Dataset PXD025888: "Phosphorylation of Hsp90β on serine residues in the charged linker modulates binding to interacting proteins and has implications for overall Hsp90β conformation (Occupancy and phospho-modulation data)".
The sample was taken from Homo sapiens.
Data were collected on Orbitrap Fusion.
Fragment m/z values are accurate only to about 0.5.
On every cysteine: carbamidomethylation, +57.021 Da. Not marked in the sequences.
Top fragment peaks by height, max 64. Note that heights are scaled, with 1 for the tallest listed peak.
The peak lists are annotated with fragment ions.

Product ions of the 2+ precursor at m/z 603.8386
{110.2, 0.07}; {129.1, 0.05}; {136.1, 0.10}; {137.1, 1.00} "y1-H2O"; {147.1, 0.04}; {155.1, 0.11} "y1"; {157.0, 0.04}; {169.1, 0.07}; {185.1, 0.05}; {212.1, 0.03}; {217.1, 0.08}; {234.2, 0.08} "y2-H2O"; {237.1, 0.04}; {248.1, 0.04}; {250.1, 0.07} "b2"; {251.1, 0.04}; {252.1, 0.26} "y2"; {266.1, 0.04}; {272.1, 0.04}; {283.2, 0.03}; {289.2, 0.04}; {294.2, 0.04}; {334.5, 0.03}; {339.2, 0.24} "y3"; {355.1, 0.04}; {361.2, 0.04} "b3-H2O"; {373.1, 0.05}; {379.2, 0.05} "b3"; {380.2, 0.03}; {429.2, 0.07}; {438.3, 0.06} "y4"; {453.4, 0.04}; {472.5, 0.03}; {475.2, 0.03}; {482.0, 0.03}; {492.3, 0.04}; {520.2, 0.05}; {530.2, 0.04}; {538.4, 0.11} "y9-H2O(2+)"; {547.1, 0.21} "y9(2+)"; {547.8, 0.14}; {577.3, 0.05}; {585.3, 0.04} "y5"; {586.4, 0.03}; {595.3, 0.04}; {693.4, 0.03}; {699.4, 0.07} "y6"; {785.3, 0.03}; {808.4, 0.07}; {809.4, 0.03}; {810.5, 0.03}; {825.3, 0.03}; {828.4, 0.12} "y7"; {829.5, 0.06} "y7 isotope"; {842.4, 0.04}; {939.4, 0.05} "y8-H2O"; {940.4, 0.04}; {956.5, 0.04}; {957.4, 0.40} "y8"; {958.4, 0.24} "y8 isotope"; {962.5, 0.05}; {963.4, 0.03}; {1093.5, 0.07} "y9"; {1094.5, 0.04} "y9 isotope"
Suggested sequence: IK[+8.0142]EENFVSPK[+8.0142], probability 99%
PTMs: a heavy SILAC label on K2 and a heavy SILAC label on K10 | Calculated mass: 1205.6627 Da | Bonds covered: 9 of 9 | Source protein: Insulin-like growth factor 2 mRNA-binding protein 3 (IGF2BP3, O00425) | Position in protein: 474-483 | Observed mass: 1205.663 Da | Residues whose order the peaks leave open: none